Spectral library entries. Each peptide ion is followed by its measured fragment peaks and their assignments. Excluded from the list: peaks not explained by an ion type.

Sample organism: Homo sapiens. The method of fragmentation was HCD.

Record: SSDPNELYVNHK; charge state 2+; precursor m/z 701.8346
157.0613	7	b(2)-H2O
212.1028	14	PN internal
244.0921	8	NE internal
272.0889	20	b(3)-H2O
284.1712	9	y(2)
341.1447	35	PNE internal
398.2155	21	y(3)
497.2795	20	y(4)
548.7755	18	y(9)-NH3^2+
549.2729	20	y(9)-NH3^2+ iso1
557.2885	100	y(9)^2+
660.3474	54	y(5)
773.4331	37	y(6)
902.4791	15	y(7)
1016.5217	19	y(8)
1113.5695	51	y(9)
Assignment confidence: 99%

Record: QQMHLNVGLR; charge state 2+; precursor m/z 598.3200
110.0720	8	imm H
158.0927	1	y(1)-NH3
175.1194	11	y(1)
239.1147	9	b(2)-H2O
240.0977	7	b(2)-NH3
257.1245	7	b(2)
269.1064	2	MH internal
345.2246	9	y(3)
370.1552	3	b(3)-H2O
388.1675	1	b(3)
404.7440	13	y(7)^2+
444.2934	5	y(4)
470.2626	6	y(8)^2+
507.2146	2	b(4)-H2O
508.1991	10	b(4)-NH3
525.7855	3	y(9)-NH3^2+
558.3377	21	y(5)
589.3184	64	p-H2O^2+
589.8145	100	p-NH3^2+
621.2764	4	b(5)-NH3
671.4214	27	y(6)
735.3284	3	b(6)-NH3
808.4811	22	y(7)
834.3997	3	b(7)-NH3
891.4236	1	b(8)-NH3
939.5215	22	y(8)
1004.5065	2	b(9)-NH3
Assignment confidence: 90%

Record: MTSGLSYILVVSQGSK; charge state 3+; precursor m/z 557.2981
129.1019	17	y(1)-H2O
136.0753	17	imm Y
185.1642	11	LV-CO internal
205.0997	7	a(2)
213.1591	7	LV internal
233.0947	7	b(2)
234.1442	4	y(2)
291.1652	17	y(3)
401.2121	4	y(4)-H2O
402.1966	7	y(4)-NH3
419.2231	10	y(4)
472.2183	6	b(5)-H2O
490.2358	24	b(5)
506.2552	65	y(5)
559.2504	9	b(6)-H2O
577.2619	5	b(6)
587.3140	4	y(6)-H2O
605.3235	100	y(6)
704.3941	81	y(7)
712.3295	4	a(7)
722.3111	19	b(7)-H2O
740.3256	14	b(7)
817.4786	54	y(8)
835.3973	13	b(8)-H2O
853.4100	14	b(8)
948.4875	4	b(9)-H2O
966.4949	5	b(9)
Assignment confidence: 99%

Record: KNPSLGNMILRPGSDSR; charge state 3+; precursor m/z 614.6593
175.1181	3	y(1)
185.0904	1	PS internal
225.1331	2	b(2)-H2O
226.1178	14	b(2)-NH3
243.1445	10	b(2)
262.1502	57	y(2)
500.7761	2	y(9)^2+
533.9451	5	y(15)^3+
534.2804	8	y(15)^3+ iso1
566.2943	2	y(10)^2+
608.9805	7	p-NH3^3+
618.2830	6	y(6)
651.8289	12	y(12)^2+
708.3711	7	y(13)^2+
751.8895	9	y(14)^2+
782.4044	1	b(15)-NH3^2+
790.9112	11	b(15)^2+
791.4112	12	y(15)-H2O^2+
800.4147	100	y(15)^2+
848.9274	3	y(16)-NH3^2+
857.4360	24	y(16)^2+
870.4364	2	y(8)-NH3
Assignment confidence: 99%